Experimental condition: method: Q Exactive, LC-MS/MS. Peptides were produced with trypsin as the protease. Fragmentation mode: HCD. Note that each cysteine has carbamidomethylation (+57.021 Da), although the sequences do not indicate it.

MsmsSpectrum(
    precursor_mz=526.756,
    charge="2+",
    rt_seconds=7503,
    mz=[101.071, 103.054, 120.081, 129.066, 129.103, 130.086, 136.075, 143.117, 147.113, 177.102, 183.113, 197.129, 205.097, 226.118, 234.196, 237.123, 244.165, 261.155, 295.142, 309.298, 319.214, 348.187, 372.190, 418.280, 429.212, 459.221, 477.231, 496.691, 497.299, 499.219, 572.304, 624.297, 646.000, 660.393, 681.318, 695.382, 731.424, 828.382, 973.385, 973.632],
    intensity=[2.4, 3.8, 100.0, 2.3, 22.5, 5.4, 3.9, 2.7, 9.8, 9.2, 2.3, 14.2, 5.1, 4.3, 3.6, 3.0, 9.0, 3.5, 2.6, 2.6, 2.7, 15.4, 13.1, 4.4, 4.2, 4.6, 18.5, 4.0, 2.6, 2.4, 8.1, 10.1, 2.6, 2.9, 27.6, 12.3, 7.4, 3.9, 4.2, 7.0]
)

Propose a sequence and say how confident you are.
(-17.03)-QIFGFESNK
Confidence in the match: 0.99

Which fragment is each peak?
y1	147.113
y2	261.155
y3	348.187
y4	477.231
y5	624.297
y6	681.318
y7	828.382
b3	372.190
b4	429.212
y1-H2O	129.103
y1-NH3	130.086
y4-H2O	459.221
a2	197.129
internal-FG-CO	177.102
internal-FG	205.097
immonium Q	101.071
immonium F	120.081